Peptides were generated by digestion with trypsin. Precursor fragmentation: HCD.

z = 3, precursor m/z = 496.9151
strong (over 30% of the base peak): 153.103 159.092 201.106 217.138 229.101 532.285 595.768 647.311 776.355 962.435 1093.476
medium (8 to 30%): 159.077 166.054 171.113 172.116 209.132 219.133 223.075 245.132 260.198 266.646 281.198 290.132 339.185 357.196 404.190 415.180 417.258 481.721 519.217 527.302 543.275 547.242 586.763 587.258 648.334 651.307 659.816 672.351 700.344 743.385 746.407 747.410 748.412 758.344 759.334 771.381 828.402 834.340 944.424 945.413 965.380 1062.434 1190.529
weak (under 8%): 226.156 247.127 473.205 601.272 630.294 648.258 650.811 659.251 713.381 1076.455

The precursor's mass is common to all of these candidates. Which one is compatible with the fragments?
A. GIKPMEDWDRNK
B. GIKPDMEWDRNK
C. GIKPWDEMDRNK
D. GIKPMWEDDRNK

(D)
The number of matched b and y ions is 14 for A, 11 for B, 10 for C and 17 for D.

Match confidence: very strong, 99%
Explained peaks: 962.435 -> y7+, 595.768 -> y9++, 159.092 -> imm(W), 201.106 -> int PM-CO, 776.355 -> y6+, 647.311 -> y5+, 1093.476 -> y8+, 153.103 -> b2-H2O+, 229.101 -> int PM, 532.285 -> y4+, 659.816 -> y10++, 266.646 -> y4++, 1190.529 -> y9+, 417.258 -> y3+, 547.242 -> y8++, 758.344 -> y6-H2O+, 527.302 -> b5+, 481.721 -> y7++, 945.413 -> y7-NH3+, 651.307 -> y10-NH3++, 357.196 -> b6++, 587.258 -> y9-NH3++, 415.180 -> int PMW, 586.763 -> y9-H2O++, 543.275 -> int KPMW, 281.198 -> b3-H2O+, 171.113 -> b2+, 759.334 -> y6-NH3+, 944.424 -> y7-H2O+, 209.132 -> y3++, 650.811 -> y10-H2O++, 226.156 -> int KP, 473.205 -> y7-NH3++, 1076.455 -> y8-NH3+, 659.251 -> int PMWED, 713.381 -> b6+